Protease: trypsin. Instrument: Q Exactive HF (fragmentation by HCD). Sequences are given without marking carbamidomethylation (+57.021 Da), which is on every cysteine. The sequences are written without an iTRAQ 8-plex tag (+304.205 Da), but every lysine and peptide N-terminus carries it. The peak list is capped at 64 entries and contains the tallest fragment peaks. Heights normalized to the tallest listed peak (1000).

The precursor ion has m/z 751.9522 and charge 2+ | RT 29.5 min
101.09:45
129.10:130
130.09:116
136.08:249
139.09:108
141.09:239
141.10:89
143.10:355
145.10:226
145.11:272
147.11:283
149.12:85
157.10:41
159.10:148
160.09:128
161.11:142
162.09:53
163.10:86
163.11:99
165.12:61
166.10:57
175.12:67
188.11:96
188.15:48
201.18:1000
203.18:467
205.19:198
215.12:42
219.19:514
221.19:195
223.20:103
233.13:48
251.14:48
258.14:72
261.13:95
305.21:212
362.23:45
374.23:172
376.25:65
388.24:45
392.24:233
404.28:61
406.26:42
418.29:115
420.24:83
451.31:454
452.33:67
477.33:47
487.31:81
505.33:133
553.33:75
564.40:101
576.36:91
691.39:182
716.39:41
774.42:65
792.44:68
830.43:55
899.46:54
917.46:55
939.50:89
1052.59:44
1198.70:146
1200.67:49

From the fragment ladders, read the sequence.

The precursor at m/z 751.9522, charge 2+, has a neutral mass of 1501.890 Da.

The b-ion series, read from the N-terminus, with a start of 1.007 (one proton):
b1 392.24: +391.23 = S with the terminal +304.21
b2 505.33: +113.09 = L/I
b3 576.36: +71.03 = A
b4 691.39: +115.03 = D
b5 792.44: +101.05 = T
b6 939.50: +147.06 = F
b7 1052.59: +113.09 = L/I
Subtracting water and the last b ion from MH+: 432.30 = K(+304.21)

We match the spectrum to SIADTFIK, calculated mass 1501.897 Da. The mass differences alone cannot distinguish L from I.

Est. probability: 0.99
Fragment annotation:
451.31 y1
564.40 y2
392.24 b1
505.33 b2
576.36 b3
691.39 b4
792.44 b5
939.50 b6
1052.59 b7
487.31 b2-H2O
774.42 b5-H2O
477.33 a2